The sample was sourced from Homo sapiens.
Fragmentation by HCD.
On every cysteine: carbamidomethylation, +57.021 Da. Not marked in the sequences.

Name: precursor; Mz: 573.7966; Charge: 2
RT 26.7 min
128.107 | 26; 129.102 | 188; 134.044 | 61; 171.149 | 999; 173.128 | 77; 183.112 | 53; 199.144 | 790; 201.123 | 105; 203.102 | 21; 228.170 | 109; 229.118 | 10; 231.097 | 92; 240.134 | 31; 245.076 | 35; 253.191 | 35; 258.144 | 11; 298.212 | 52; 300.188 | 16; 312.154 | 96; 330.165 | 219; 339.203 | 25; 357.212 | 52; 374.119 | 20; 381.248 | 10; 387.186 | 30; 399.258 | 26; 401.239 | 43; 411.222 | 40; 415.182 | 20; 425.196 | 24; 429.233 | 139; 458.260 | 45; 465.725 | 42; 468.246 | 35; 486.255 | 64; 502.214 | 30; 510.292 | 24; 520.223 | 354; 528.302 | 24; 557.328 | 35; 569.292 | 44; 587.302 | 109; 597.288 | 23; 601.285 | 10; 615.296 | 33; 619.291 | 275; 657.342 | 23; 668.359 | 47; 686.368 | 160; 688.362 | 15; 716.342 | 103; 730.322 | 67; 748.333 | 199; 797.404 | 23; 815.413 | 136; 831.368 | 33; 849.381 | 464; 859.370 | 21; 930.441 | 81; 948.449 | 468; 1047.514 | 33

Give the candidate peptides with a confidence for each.
VVVTEVKEED [confident, 99%]

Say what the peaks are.
134.044 [y1]; 520.223 [y4]; 619.291 [y5]; 748.333 [y6]; 849.381 [y7]; 425.196 [y7++]; 948.449 [y8]; 1047.514 [y9]; 199.144 [b2]; 298.212 [b3]; 399.258 [b4]; 528.302 [b5]; 245.076 [y2-H2O]; 374.119 [y3-H2O]; 502.214 [y4-H2O]; 601.285 [y5-H2O]; 730.322 [y6-H2O]; 831.368 [y7-H2O]; 930.441 [y8-H2O]; 465.725 [y8-H2O++]; 381.248 [b4-H2O]; 510.292 [b5-H2O]; 171.149 [a2]; 173.128 [int. VT-CO]; 183.112 [int. VT-H2O]; 201.123 [int. VT]; 203.102 [int. TE-CO]; 228.170 [int. VK]; 229.118 [int. EV]; 231.097 [int. TE]; 240.134 [int. KE-H2O]; 258.144 [int. KE]; 300.188 [int. VVT]; 312.154 [int. VTE-H2O]; 330.165 [int. VTE]; 339.203 [int. EVK-H2O]; 357.212 [int. EVK]; 387.186 [int. KEE]; 429.233 [int. VVTE]; 458.260 [int. TEVK]; 486.255 [int. EVKE]

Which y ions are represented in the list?
y1, y4, y5, y6, y7, y8 and y9.